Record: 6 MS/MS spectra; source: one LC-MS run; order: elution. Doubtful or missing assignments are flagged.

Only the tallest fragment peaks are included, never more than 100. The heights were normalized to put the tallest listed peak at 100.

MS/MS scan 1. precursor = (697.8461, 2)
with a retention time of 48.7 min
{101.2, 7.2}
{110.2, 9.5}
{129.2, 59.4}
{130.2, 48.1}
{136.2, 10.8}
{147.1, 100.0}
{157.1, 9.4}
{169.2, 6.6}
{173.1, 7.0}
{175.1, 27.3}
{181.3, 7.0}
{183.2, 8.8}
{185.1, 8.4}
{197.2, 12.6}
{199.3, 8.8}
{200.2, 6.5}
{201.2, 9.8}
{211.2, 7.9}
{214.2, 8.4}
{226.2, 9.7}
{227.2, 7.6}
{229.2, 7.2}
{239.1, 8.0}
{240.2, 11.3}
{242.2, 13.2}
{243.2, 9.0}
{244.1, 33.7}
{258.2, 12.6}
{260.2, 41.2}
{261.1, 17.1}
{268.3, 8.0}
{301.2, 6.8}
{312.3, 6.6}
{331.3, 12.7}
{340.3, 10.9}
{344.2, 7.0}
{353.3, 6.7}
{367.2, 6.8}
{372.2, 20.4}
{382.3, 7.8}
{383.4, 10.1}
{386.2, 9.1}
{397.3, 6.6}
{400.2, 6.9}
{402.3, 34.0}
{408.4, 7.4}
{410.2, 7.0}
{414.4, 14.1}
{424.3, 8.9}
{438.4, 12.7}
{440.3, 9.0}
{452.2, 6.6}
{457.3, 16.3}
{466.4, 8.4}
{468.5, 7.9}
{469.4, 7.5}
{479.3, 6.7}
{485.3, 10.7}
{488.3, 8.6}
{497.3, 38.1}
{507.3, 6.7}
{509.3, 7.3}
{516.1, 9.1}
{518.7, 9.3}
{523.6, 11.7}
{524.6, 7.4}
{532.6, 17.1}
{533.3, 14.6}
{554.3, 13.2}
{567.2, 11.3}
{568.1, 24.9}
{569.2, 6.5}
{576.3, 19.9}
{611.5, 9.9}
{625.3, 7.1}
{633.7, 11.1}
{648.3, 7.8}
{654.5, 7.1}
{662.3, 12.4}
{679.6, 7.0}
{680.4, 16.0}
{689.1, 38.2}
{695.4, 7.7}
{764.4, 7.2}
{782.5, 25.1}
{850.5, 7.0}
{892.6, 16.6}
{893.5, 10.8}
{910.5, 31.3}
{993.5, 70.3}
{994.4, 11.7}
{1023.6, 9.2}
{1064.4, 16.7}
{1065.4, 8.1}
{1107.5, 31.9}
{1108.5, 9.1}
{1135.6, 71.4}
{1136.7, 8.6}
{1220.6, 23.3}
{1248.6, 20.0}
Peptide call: AGDQIQSGVDAAIK, carrying a sodium ion in place of a proton (+21.982 Da) at an undetermined site
Conf.: highly likely
Annotation:
101.2 a2
129.2 b2 or y1-H2O
147.1 y1
242.2 y2-H2O
244.1 b3
260.2 y2
331.3 y3
344.2 a4
372.2 b4
402.3 y4
457.3 a5
485.3 b5
576.3 y11++
662.3 y13++
689.1 parent-H2O++
695.4 y7
764.4 y8-H2O
782.5 y8
910.5 y9
993.5 b10
994.4 b10 iso1
1023.6 y10
1064.4 b11
1065.4 b11 iso1
1135.6 b12
1136.7 b12 iso1
1248.6 b13

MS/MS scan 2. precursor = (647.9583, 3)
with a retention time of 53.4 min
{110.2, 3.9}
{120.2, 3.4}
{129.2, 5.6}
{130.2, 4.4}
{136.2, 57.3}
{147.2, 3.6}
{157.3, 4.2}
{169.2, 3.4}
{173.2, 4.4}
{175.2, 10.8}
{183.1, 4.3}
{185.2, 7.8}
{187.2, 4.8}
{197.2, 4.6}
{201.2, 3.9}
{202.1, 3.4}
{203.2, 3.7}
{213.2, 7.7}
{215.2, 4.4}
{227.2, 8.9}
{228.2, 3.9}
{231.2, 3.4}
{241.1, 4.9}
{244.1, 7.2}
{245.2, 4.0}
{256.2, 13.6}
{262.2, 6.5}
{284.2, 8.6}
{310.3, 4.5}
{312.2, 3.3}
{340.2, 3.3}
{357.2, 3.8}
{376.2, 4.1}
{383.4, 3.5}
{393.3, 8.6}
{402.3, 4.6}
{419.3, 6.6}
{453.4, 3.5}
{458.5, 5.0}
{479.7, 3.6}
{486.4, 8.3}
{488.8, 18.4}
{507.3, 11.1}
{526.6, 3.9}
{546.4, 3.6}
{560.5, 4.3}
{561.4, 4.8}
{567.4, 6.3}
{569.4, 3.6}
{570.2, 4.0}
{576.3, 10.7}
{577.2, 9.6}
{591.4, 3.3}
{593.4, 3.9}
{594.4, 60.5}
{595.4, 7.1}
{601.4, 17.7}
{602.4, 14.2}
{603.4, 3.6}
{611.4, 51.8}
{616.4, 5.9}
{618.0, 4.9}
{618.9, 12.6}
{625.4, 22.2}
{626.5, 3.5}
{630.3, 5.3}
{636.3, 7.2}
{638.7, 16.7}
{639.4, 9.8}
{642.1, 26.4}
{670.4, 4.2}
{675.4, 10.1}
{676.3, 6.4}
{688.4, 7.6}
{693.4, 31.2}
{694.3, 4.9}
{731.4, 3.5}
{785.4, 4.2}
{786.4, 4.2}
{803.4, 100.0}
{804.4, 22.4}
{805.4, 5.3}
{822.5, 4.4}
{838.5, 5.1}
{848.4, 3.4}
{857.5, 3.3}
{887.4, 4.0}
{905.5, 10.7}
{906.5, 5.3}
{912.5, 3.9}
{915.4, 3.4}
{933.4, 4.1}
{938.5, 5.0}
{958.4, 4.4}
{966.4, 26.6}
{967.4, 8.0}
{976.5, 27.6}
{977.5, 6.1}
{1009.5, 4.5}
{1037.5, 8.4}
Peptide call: SRIEDSDYAT(-h2o)EVSNMSR
Conf.: highly likely
Monoisotopic mass: 1940.8534 Da
Backbone bonds with an ion: 14 of 16
Annotation:
136.2 immonium Y
175.2 y1
227.2 b2-NH3
262.2 y2
340.2 b3-NH3
357.2 b3
376.2 y3-NH3
393.3 y3
453.4 y8++
486.4 b4
488.8 y9++
507.3 y4
576.3 y5-H2O
594.4 y5
595.4 y5 iso1
601.4 b5
625.4 b11++
642.1 parent-H2O+++
670.4 b6-H2O
688.4 b6
693.4 y6
694.3 y6 iso1
803.4 b7
822.5 y7
905.5 y8
906.5 y8 iso1
966.4 b8
967.4 b8 iso1
976.5 y9
977.5 y9 iso1
1037.5 b9

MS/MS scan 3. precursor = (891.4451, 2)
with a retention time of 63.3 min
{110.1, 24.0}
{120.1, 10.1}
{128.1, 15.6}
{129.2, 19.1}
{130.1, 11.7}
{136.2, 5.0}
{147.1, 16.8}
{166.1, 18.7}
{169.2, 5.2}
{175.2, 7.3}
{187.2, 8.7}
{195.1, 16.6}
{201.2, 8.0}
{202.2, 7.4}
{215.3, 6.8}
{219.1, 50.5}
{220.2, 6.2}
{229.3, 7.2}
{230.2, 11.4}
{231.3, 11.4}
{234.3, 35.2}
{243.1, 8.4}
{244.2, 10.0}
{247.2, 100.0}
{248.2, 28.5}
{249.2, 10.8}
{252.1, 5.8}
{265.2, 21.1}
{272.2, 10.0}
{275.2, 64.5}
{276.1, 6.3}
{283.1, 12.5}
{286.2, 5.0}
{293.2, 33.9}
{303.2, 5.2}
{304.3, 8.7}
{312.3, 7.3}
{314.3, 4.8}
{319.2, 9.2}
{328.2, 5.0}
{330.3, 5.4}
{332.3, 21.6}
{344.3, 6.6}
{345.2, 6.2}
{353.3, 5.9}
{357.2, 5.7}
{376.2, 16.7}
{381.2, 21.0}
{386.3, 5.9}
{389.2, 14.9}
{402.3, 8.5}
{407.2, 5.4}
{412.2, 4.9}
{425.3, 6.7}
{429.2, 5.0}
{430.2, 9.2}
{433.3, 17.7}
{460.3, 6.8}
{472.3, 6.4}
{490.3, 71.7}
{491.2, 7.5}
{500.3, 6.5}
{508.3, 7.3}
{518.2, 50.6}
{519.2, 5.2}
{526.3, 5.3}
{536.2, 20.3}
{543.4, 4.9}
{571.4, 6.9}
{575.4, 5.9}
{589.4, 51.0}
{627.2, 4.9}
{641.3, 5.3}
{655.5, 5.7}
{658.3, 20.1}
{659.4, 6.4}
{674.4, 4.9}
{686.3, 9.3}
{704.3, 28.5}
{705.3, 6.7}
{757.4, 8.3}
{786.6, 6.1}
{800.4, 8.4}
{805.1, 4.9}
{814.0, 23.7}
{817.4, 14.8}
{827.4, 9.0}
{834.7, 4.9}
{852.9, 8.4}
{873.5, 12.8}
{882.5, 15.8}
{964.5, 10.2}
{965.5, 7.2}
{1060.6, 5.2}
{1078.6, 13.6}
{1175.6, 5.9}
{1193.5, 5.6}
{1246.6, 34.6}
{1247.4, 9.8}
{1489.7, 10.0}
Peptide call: (ac)-LHGGEPANFLDVGGGATK
Conf.: more likely than not
Annotation:
110.1 immonium H
120.1 immonium F
128.1 a1
129.2 y1-H2O
147.1 y1
230.2 y2-H2O
248.2 y2
265.2 a2
275.2 b2-H2O
293.2 b2
319.2 y3
332.3 b3-H2O
376.2 y4
389.2 b4-H2O
407.2 b4
433.3 y5
472.3 y6-H2O
490.3 y6
491.2 y6 iso1
508.3 a5
518.2 b5-H2O
536.2 b5
571.4 y7-H2O
575.4 y12++
589.4 y7
686.3 b7-H2O or y8-H2O
704.3 y8 or b7
800.4 b8-H2O or y9-NH3
814.0 y17++
817.4 y9
882.5 parent-H2O++
964.5 y10
1078.6 y11 or b10
1175.6 b11-H2O
1193.5 b11
1246.6 y13
1247.4 y13 iso1
1489.7 y16

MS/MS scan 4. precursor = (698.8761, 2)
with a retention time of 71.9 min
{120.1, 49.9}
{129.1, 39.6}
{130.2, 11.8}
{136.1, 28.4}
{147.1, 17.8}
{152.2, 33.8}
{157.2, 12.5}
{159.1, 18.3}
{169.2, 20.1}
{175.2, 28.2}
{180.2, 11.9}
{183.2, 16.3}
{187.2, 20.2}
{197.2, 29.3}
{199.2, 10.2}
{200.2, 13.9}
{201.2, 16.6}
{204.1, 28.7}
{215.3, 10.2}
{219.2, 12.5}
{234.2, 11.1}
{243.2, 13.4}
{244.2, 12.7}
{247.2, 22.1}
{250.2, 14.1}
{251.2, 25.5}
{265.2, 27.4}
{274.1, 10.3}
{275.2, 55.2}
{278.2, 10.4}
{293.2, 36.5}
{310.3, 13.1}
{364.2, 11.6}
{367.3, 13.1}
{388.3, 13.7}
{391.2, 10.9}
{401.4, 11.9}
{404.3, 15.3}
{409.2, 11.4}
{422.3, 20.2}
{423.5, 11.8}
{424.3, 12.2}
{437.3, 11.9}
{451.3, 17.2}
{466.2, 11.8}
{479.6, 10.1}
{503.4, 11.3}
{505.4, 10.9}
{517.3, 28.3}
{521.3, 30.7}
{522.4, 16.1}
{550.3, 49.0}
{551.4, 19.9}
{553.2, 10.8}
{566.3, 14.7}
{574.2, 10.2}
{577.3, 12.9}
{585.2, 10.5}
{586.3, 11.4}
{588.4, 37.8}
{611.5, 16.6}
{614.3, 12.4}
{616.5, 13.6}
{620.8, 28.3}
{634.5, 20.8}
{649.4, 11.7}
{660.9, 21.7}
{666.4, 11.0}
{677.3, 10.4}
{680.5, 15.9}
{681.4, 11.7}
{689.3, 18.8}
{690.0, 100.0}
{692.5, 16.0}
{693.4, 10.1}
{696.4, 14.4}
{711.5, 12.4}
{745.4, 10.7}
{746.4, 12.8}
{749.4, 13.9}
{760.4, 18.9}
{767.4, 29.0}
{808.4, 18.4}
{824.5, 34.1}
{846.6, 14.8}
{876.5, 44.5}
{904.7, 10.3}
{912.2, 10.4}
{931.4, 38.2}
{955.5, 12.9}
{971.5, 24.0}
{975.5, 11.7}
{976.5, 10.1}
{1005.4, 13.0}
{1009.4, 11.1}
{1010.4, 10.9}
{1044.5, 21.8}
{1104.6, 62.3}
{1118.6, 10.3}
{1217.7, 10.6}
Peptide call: (ac)-HIEVPVEYIAGK
Conf.: more likely than not
Annotation:
129.1 y1-H2O
136.1 immonium Y
147.1 y1
152.2 a1
180.2 b1
204.1 y2
265.2 a2
275.2 y3
293.2 b2
388.3 y4
404.3 b3-H2O
422.3 b3
521.3 b4
551.4 y5
680.5 y6
690.0 parent-H2O++
876.5 y8
975.5 y9
1009.4 b8
1104.6 y10
1217.7 y11

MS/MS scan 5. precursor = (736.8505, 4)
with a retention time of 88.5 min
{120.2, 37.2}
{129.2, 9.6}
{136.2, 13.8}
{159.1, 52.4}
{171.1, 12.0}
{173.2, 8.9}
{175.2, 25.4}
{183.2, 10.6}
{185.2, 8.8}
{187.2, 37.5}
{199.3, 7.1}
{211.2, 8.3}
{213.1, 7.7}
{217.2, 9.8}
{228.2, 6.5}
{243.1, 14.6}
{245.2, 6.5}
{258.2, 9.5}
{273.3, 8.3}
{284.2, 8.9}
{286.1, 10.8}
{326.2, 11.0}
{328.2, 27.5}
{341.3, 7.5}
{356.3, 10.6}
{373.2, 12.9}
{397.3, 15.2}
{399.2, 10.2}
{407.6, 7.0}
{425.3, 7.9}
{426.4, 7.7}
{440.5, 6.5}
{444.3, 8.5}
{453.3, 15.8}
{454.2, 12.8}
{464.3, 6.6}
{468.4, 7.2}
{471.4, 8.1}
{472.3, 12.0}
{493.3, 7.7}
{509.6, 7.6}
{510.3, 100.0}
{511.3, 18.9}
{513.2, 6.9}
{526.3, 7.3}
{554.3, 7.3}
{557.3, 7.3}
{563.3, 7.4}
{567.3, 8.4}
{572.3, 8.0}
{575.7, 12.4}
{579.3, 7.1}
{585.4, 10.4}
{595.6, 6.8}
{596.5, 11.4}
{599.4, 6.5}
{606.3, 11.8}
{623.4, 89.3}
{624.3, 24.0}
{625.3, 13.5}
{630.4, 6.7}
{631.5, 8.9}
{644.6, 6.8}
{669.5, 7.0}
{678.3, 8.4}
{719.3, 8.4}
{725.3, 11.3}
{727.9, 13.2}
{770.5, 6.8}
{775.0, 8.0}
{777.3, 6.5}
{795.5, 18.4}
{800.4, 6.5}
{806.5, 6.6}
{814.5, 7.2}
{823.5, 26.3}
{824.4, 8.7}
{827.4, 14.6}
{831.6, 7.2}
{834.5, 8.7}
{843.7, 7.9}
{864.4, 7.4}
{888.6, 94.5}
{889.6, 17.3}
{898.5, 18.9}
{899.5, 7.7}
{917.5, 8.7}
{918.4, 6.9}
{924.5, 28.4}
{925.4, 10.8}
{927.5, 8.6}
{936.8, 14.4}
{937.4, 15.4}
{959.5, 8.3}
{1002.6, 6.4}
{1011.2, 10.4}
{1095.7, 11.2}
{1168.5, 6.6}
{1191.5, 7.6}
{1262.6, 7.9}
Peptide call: SVADVLPHEEHYAPDDPFTSLIGYDR picked at isotope +1
Conf.: almost certain
Monoisotopic mass: 2942.3723 Da
Backbone bonds with an ion: 12 of 25
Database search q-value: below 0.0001
Annotation:
120.2 immonium F
136.2 immonium Y
159.1 a2
175.2 y1
187.2 b2
258.2 b3
373.2 b4
444.3 a5
453.3 y3
472.3 b5
493.3 y4-NH3
510.3 y4
511.3 y4 iso1
557.3 a6
567.3 b6-H2O
585.4 b6
606.3 y5-NH3
623.4 y5
624.3 y5 iso1
806.5 y7-NH3
823.5 y7
824.4 y7 iso1
888.6 b16++
924.5 y8
925.4 y8 iso1
1095.7 b20-H2O++
1168.5 y10

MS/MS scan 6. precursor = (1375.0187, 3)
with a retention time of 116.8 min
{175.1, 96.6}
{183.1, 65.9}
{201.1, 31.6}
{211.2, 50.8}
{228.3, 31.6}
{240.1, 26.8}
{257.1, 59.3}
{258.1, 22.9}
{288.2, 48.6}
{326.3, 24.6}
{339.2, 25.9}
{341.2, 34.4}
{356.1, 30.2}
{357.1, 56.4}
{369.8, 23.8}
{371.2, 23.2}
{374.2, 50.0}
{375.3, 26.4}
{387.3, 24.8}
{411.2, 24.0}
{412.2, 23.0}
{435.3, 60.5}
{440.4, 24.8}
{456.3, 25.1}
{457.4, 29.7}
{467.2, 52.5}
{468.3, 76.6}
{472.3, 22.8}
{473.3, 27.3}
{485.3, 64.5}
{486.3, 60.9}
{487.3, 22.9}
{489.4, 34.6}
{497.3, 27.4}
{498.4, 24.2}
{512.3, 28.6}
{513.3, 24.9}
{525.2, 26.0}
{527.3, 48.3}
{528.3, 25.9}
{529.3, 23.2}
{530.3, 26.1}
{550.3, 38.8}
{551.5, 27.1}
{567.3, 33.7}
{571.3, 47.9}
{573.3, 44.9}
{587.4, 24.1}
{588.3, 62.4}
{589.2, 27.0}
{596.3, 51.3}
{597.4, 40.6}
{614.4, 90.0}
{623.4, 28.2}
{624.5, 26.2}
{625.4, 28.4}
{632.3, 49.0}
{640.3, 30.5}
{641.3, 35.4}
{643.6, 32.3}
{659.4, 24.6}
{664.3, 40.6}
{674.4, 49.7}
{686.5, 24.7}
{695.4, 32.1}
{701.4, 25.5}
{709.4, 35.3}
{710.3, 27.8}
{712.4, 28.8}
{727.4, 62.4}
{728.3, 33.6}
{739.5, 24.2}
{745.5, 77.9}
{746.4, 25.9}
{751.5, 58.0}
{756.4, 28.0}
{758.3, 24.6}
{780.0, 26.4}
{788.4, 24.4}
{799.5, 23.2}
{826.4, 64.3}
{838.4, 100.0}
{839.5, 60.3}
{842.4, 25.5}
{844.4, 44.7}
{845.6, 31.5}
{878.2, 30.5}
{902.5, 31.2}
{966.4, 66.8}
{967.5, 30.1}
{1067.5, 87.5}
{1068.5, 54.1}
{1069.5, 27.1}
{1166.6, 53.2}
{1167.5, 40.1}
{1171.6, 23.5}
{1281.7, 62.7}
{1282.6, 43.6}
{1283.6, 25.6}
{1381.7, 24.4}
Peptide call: SSVTEGALVQNGQASALATVQQLDPIYVDVTQ(deam)SSNDFLR
Conf.: about even
Other possibilities: SSVTEGALVQN(deam)GQASALATVQQLDPIYVDVTQSSNDFLR [less likely]
The doubt is over which residue is modified.
Annotation, taking the likeliest candidate:
175.1 y1 or b2
288.2 y2
435.3 y3
550.3 y4
632.3 b7
664.3 y5
745.5 b8
746.4 b8 iso1
751.5 y6
838.4 y7
839.5 y7 iso1
844.4 b9
967.5 y8
1068.5 y9
1069.5 y9 iso1
1282.6 y11
1283.6 y11 iso1
1381.7 y12

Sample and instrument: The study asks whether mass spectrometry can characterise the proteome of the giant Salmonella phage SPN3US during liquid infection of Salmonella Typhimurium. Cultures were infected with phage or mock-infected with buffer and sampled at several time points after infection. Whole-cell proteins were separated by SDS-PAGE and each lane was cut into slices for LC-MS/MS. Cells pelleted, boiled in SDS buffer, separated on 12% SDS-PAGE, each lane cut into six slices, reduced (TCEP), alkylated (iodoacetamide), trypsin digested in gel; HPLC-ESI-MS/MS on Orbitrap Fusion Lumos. Recorded for this sample: organism: Salmonella enterica serovar Typhimurium; material: cells; medium: M9CA medium with glucose. Protease: trypsin. Acquisition was done on Orbitrap Fusion Lumos. Fragments were measured at unit resolution, so match them within 0.5 m/z.